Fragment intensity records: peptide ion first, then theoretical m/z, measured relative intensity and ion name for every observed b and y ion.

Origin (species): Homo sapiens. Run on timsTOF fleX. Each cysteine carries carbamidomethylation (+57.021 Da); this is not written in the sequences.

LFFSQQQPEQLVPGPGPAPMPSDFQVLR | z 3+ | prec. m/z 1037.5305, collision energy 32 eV
833.424 : 1.00 y16++
1116.578 : 0.77 y21++
756.387 : 0.59 y14++
679.350 : 0.55 y12++
1189.603 : 0.55 y10
1003.530 : 0.51 y19++
879.436 : 0.49 b7
623.319 : 0.43 b5
784.898 : 0.38 y15++
961.510 : 0.38 y8
1233.590 : 0.30 b10
882.959 : 0.29 y17++
1445.742 : 0.15 b12
751.377 : 0.07 b6
546.779 : 0.06 y9++
1180.607 : 0.06 y22++

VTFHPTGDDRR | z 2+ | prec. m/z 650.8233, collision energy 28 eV
582.303 : 1.00 b5
618.295 : 0.88 y5
561.274 : 0.82 y4
816.396 : 0.77 y7
485.251 : 0.68 b4
970.427 : 0.62 b9
331.220 : 0.61 y2
855.400 : 0.38 b8

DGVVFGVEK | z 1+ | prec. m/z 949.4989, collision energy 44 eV
518.261 : 1.00 b5
575.282 : 0.72 b6
834.472 : 0.47 y8
674.351 : 0.45 b7
371.193 : 0.34 b4
579.314 : 0.28 y5

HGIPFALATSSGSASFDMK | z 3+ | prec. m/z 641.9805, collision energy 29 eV
404.229 : 1.00 b8++
623.330 : 0.99 b6
842.371 : 0.79 y8
929.403 : 0.64 y9
454.753 : 0.63 b9++
552.293 : 0.63 b5
278.153 : 0.53 y2
308.172 : 0.51 b3
627.281 : 0.50 y5
736.414 : 0.43 b7
195.088 : 0.40 b2
698.318 : 0.39 y6
1016.435 : 0.39 y10
1301.604 : 0.37 y13
1226.616 : 0.35 b13
807.451 : 0.33 b8
785.350 : 0.31 y7
368.711 : 0.17 b7++
1188.520 : 0.17 y12
1117.483 : 0.07 y11

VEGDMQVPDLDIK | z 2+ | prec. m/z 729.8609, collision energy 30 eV
700.388 : 1.00 y6
759.334 : 0.53 b7
660.266 : 0.29 b6
799.456 : 0.25 y7
375.224 : 0.21 y3
286.140 : 0.16 b3
532.207 : 0.15 b5
927.515 : 0.15 y8
229.118 : 0.14 b2
260.197 : 0.13 y2
401.167 : 0.10 b4
1058.555 : 0.10 y9
856.387 : 0.10 b8
1173.582 : 0.10 y10
1199.525 : 0.10 b11
488.308 : 0.09 y4
1084.498 : 0.08 b10
1230.604 : 0.04 y11
1312.609 : 0.04 b12
1359.646 : 0.02 y12

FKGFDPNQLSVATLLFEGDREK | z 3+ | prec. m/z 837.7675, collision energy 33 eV
816.443 : 1.00 b15++
959.007 : 0.99 y17++
732.888 : 0.88 y13++
604.305 : 0.70 y5
733.348 : 0.62 y6
1016.521 : 0.61 y18++
1118.566 : 0.46 y20++
759.901 : 0.44 b14++
993.500 : 0.42 y8
1106.584 : 0.41 y9
432.257 : 0.31 y3
1207.632 : 0.24 y10
880.416 : 0.22 y7
1278.669 : 0.13 y11

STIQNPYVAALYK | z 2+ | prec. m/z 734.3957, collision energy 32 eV
924.519 : 1.00 y8
1038.562 : 0.83 y9
430.230 : 0.76 b4
827.466 : 0.67 y7
544.273 : 0.65 b5
664.403 : 0.56 y6
565.334 : 0.55 y5
641.325 : 0.53 b6
310.176 : 0.50 y2
302.171 : 0.47 b3
974.494 : 0.47 b9
494.297 : 0.46 y4
1166.620 : 0.46 y10
423.260 : 0.44 y3
903.457 : 0.33 b8
1045.531 : 0.17 b10

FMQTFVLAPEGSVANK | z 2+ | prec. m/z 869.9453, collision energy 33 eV
801.410 : 1.00 y8
872.447 : 0.55 y9
985.531 : 0.48 y10
1084.600 : 0.40 y11
754.359 : 0.35 b6
431.261 : 0.30 y4
655.291 : 0.29 b5
938.480 : 0.27 b8
332.193 : 0.26 y3
508.222 : 0.24 b4
704.357 : 0.20 y7
867.443 : 0.15 b7
1332.716 : 0.15 y13
1231.668 : 0.09 y12
407.175 : 0.09 b3
1460.774 : 0.06 y14
518.293 : 0.06 y5
1221.597 : 0.04 b11

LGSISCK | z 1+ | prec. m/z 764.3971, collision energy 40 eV
258.145 : 1.00 b3
394.175 : 0.83 y3
618.292 : 0.74 b6
307.143 : 0.53 y2
651.313 : 0.53 y6
371.229 : 0.38 b4

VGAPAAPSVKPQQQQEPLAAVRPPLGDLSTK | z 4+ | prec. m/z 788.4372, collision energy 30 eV
896.502 : 1.00 y17++
750.414 : 0.80 b9
467.261 : 0.79 b6
733.409 : 0.66 y7
325.187 : 0.62 b4
396.224 : 0.61 b5
767.951 : 0.60 y15++
248.160 : 0.53 y2
808.923 : 0.45 b16++
744.402 : 0.44 b15++
662.883 : 0.39 y13++
960.531 : 0.37 y18++
975.562 : 0.36 b11
1437.842 : 0.32 y14
448.277 : 0.27 y4
1253.721 : 0.21 y12

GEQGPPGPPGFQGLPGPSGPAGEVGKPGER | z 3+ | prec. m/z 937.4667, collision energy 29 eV
1319.638 : 1.00 b14
746.381 : 0.70 y16++
1312.664 : 0.63 y28++
1094.561 : 0.61 y23++
1248.635 : 0.51 y27++
871.463 : 0.48 y8
623.278 : 0.25 b7
1149.532 : 0.19 b12
500.265 : 0.08 y10++